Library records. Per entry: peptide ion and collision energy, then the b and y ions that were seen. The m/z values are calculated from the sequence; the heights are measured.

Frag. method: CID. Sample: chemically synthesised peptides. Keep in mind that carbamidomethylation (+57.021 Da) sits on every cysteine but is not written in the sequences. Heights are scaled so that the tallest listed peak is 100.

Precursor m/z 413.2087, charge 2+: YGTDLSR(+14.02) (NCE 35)
189.135 16 y1
221.092 54 b2
252.642 2 y4(2+)
276.167 51 y2
303.166 17 y5(2+)
322.140 40 b3
331.677 3 y6(2+)
389.251 57 y3
437.167 19 b4
504.278 63 y4
550.251 11 b5
605.325 100 y5
637.283 6 b6
662.347 51 y6

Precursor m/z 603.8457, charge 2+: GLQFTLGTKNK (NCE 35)
171.113 2 b2
261.156 18 y2
299.171 24 b3
389.251 10 y3
446.240 8 b4
454.764 2 y8(2+)
473.771 4 b9(2+)
490.298 16 y4
518.793 68 y9(2+)
530.793 21 b10(2+)
547.287 89 b5
575.335 7 y10(2+)
660.372 57 b6
717.393 7 b7
761.452 74 y7
818.441 9 b8
908.520 100 y8
946.536 9 b9
1036.579 16 y9
1060.579 16 b10

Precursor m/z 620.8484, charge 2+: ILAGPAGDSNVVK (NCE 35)
227.175 18 b2
246.181 4 y2
298.213 11 b3
355.234 12 b4
443.735 38 y9(2+)
459.293 2 y4
472.246 18 y10(2+)
507.764 100 y11(2+)
523.324 11 b6
546.325 10 y5
564.306 24 y12(2+)
580.345 6 b7
661.352 7 y6
695.372 7 b8
718.373 29 y7
782.404 2 b9
789.410 5 y8
886.463 67 y9
943.484 55 y10
995.516 8 b11
1014.521 83 y11
1094.584 9 b12
1127.605 1 y12

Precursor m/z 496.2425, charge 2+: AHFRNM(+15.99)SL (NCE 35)
209.103 59 b2
219.134 2 y2
313.662 1 b5(2+)
356.172 15 b3
366.169 2 y3
387.179 30 b6(2+)
430.695 56 b7(2+)
460.724 52 y7(2+)
480.212 3 y4
512.273 6 b4
626.316 3 b5
636.313 19 y5
773.351 5 b6
783.382 100 y6
860.383 1 b7

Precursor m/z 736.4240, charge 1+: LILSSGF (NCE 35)
223.108 9 y2
227.175 11 b2
310.140 13 y3
340.259 23 b3
397.172 53 y4
427.292 30 b4
510.256 100 y5
514.324 31 b5
571.345 90 b6
623.340 4 y6

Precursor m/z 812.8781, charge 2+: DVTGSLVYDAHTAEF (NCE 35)
295.129 5 y2
316.150 2 b3
373.172 1 b4
460.204 4 b5
467.214 6 y4
573.288 13 b6
579.775 1 b11(2+)
604.273 10 y5
626.796 2 y11(2+)
630.299 9 b12(2+)
655.307 6 y12(2+)
665.817 15 b13(2+)
672.356 40 b7
675.310 10 y6
705.830 22 y13(2+)
730.339 100 b14(2+)
755.365 3 y14(2+)
790.337 31 y7
835.420 13 b8
950.447 5 b9
953.400 66 y8
1021.484 9 b10
1052.468 33 y9
1158.543 17 b11
1165.552 9 y10
1252.584 3 y11
1259.590 3 b12
1309.606 5 y12
1330.627 33 b13
1410.654 3 y13
1459.670 6 b14

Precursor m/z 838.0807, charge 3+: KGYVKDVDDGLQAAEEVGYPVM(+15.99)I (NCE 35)
279.137 4 y2
475.258 17 y4
510.753 1 b9(2+)
576.350 2 b5
638.322 3 y5
659.836 4 b12(2+)
691.377 2 b6
695.343 6 y6
730.873 3 b14(2+)
790.446 2 b7
794.412 17 y7
795.394 7 b15(2+)
859.915 3 b16(2+)
909.449 17 b17(2+)
923.454 2 y8
937.960 10 b18(2+)
1019.492 100 b19(2+)
1020.500 16 b9
1052.497 2 y9
1068.018 3 b20(2+)
1117.552 53 b21(2+)
1123.534 2 y10
1191.070 13 b22(2+)
1192.570 5 y22(2+)
1194.571 2 y11

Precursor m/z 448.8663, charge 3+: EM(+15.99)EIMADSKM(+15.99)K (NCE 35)
255.141 6 y4(2+)
312.655 6 y5(2+)
348.173 31 y6(2+)
406.128 5 b3
413.694 100 y7(2+)
422.243 47 y3
470.236 18 y8(2+)
526.225 9 b9(2+)
534.757 67 y9(2+)
608.275 2 y10(2+)
624.302 2 y5

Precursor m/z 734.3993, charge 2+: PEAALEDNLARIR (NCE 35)
227.103 6 b2
288.203 4 y2
298.140 13 b3
369.177 9 b4
371.738 15 y6(2+)
429.251 6 y7(2+)
444.304 2 y3
482.261 6 b5
493.773 3 y8(2+)
515.341 3 y4
550.315 4 y9(2+)
585.833 8 y10(2+)
590.801 7 b11(2+)
611.304 14 b6
621.352 100 y11(2+)
628.425 5 y5
647.344 4 b12(2+)
685.873 8 y12(2+)
726.330 21 b7
742.468 46 y6
840.373 14 b8
857.495 12 y7
953.457 3 b9
986.538 6 y8
1024.495 1 b10
1099.622 2 y9
1180.596 10 b11
1241.696 1 y11
1293.680 16 b12